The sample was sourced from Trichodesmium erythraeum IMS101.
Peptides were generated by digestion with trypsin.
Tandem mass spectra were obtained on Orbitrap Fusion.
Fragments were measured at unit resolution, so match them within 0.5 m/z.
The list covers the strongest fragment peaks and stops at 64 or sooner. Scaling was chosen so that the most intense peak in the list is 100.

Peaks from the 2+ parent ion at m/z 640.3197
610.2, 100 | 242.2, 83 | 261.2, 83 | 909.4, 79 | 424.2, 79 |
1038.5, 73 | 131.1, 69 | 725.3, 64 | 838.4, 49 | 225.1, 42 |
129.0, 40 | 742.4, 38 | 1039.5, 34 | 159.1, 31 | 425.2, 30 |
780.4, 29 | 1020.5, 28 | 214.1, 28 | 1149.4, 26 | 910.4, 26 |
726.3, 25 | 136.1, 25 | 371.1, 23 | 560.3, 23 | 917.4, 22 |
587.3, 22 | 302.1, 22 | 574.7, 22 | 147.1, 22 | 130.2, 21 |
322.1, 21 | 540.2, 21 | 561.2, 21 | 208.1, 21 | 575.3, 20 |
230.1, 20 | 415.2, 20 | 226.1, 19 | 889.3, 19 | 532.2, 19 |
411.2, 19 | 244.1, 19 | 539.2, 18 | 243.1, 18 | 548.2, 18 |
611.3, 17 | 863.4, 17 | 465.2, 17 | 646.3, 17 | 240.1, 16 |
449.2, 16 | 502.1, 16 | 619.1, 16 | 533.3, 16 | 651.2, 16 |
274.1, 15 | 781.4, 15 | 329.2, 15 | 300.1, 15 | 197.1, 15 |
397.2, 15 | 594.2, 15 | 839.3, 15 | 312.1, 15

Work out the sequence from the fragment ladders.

Precursor neutral mass is 1278.625 Da (m/z 640.3197, charge state 2+).

y ladder (C-terminus first), start = water + proton (19.018):
y1 147.1: +128.1 = K/Q
y2 261.2: +114.1 = N
y3 424.2: +163.0 = Y
y4 610.2: +186.0 = W
y5 725.3: +115.1 = D
y6 838.4: +113.1 = L/I
y7 909.4: +71.0 = A
y8 1038.5: +129.1 = E
Step from the last y ion to MH+: 241.1 = possibly K/Q + L/I (order not shown)

b ladder, starting at 1.007 for a proton, read from the N-terminus:
b2 242.2: +241.2 = possibly K/Q + L/I (order not shown)
b3 371.1: +128.9 = E

These singly charged ions give only part of the sequence: <gap 241.2>EALDWYN(K/Q). Any L could be I.

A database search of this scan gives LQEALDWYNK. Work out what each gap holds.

LQ weighs 241.143, for the gap of 241.2.
The whole peptide comes to 1278.624 Da, against 1278.625 measured.

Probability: 0.99
Explained peaks:
mz,ion
129.0,y1-18
136.1,immonium Y
147.1,y1
159.1,immonium W
214.1,a2
225.1,b2-17
242.2,b2
244.1,y2-17
261.2,y2
371.1,b3
424.2,y3
610.2,y4
611.3,y4 13C
725.3,y5
726.3,y5 13C
838.4,y6
909.4,y7
910.4,y7 13C
1020.5,y8-18
1038.5,y8
1039.5,y8 13C